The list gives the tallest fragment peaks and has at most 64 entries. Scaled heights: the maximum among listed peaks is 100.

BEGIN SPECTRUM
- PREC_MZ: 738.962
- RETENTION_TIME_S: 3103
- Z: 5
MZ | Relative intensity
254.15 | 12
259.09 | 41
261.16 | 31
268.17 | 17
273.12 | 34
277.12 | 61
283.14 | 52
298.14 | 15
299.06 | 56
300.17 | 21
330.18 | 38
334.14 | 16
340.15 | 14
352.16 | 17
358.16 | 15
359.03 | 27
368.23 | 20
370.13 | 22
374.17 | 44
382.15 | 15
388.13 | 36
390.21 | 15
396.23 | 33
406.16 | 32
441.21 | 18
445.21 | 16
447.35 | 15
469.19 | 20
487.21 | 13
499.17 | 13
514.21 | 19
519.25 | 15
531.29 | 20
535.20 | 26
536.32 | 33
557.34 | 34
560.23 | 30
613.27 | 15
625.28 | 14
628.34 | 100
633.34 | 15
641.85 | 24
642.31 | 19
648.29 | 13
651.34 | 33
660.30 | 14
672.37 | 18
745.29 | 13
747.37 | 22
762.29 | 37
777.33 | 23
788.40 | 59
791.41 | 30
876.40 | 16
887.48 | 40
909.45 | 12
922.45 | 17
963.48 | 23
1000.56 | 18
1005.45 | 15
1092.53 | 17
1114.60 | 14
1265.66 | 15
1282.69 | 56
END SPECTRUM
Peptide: IFEEEEVEFISVPVPEFADSDPANIVHDFNKK - 99%
Modified residues: none
Chemical formula: C169H248N38O55
Calculated monoisotopic mass: 3689.7777 Da
Intensity explained: 51%
Protein match: Integral membrane protein 2B (ITM2B, Q9Y287)
Protein's organism: Homo sapiens
Measured neutral mass: 3689.774 Da
Residues the ladder does not order: I1-F2, F9-V12, P13-E16, F17-D21, P22-A23, F29-K32
Fragment annotation:
| m/z | ion |
|---|---|
| 261.16 | b2 |
| 283.14 | internal-PAN |
| 334.14 | internal-FAD |
| 340.15 | internal-EEV-H2O |
| 352.16 | internal-VHD |
| 358.16 | internal-EEV |
| 370.13 | internal-EEE-H2O |
| 374.17 | internal-PEF |
| 388.13 | internal-EEE |
| 390.21 | b3 |
| 396.23 | internal-PANI |
| 406.16 | internal-FEE |
| 445.21 | internal-PEFA |
| 514.21 | internal-HDFN |
| 519.25 | b4 |
| 535.20 | internal-FEEE |
| 536.32 | y4 |
| 560.23 | internal-PEFAD |
| 633.34 | y5-H2O |
| 641.85 | y11²⁺ |
| 648.29 | b5 |
| 651.34 | y5 |
| 747.37 | y20³⁺ |
| 777.33 | b6 |
| 788.40 | y6 |
| 876.40 | b7 |
| 887.48 | y7 |
| 909.45 | y16²⁺ |
| 1000.56 | y8 |
| 1005.45 | b8 |
| 1114.60 | y9 |
| 1265.66 | y11-NH3 |
| 1282.69 | y11 |

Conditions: The sample was prepared from Homo sapiens. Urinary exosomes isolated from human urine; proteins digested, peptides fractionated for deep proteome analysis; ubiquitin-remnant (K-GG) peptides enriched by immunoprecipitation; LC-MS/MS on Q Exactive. The sample: material: urinary exosomes. The sample was digested using trypsin. Method used for fragmentation: HCD.